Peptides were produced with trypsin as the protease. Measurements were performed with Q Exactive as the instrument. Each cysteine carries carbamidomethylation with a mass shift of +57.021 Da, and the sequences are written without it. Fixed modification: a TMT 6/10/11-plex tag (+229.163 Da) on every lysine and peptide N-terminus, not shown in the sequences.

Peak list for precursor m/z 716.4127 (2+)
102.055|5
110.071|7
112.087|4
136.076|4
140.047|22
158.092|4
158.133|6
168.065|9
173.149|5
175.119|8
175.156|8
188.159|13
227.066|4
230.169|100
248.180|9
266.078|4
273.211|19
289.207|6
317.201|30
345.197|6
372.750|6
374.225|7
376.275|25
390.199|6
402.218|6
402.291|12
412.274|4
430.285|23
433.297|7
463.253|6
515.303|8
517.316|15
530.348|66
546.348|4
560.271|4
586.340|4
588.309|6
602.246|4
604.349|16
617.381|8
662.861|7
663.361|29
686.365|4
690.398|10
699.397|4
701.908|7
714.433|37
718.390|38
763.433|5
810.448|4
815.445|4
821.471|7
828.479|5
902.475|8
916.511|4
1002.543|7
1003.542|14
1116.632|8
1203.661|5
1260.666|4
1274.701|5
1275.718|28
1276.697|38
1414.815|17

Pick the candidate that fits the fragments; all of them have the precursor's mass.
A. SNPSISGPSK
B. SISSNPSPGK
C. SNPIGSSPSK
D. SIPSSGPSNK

Option B: SISSNPSPGK. b and y ions matched: 4 for A, 14 for B, 2 for C and 4 for D.

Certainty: firm
Peak labels: 230.17 (tag ion), 289.21 (a1+), 317.20 (b1+), 376.28 (y1+), 402.29 (a2+), 412.27 (b2-H2O+), 430.29 (b2+), 433.30 (y2+), 517.32 (b3+), 530.35 (y3+), 586.34 (b4-H2O+), 604.35 (b4+), 617.38 (y4+), 690.40 (a5+), 714.43 (y5+), 718.39 (b5+), 815.45 (b6+), 828.48 (y6+), 902.48 (b7+), 1002.54 (y8+)